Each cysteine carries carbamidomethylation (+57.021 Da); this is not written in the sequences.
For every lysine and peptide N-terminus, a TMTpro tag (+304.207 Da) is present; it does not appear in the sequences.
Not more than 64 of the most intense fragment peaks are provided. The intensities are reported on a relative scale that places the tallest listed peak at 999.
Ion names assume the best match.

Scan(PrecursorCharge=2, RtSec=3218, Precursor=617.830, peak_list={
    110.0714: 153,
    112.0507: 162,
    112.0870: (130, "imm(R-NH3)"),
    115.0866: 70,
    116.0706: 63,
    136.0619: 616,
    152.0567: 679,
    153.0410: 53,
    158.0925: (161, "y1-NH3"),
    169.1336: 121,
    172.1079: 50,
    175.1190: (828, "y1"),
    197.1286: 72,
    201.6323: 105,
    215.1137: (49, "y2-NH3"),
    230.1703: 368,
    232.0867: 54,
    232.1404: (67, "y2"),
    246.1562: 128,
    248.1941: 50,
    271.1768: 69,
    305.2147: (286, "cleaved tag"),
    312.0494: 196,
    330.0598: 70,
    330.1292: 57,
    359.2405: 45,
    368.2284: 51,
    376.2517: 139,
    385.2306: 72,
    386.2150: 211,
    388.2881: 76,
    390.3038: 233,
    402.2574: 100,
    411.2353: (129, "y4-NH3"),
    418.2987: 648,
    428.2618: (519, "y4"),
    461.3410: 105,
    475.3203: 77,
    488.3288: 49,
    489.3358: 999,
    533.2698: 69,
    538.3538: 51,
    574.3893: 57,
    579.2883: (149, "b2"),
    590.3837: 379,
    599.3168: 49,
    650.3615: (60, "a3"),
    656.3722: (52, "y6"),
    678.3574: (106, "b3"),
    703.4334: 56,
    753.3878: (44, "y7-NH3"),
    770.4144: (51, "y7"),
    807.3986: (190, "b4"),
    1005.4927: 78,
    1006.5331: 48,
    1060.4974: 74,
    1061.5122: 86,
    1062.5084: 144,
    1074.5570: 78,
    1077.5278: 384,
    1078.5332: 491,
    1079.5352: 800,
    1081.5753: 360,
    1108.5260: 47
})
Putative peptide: CNVEPVGR [99%]
Formula: C45[13C]7H88N14[15N]2O16S
Theoretical neutral mass: 1233.6460 Da
Share of listed intensity explained: 23%
Bond coverage: 6 of 7
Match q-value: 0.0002
Source protein: Mediator of DNA damage checkpoint protein 1 (MDC1, Q14676)
Residues whose order the peaks leave open: P5-V6

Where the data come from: Sample: Homo sapiens. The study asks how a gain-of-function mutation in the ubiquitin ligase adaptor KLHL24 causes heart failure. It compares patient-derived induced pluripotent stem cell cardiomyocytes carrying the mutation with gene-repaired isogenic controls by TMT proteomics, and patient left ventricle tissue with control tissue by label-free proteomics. Digestion of the proteins employed trypsin. Run on Orbitrap Exploris 480, fragmented with HCD.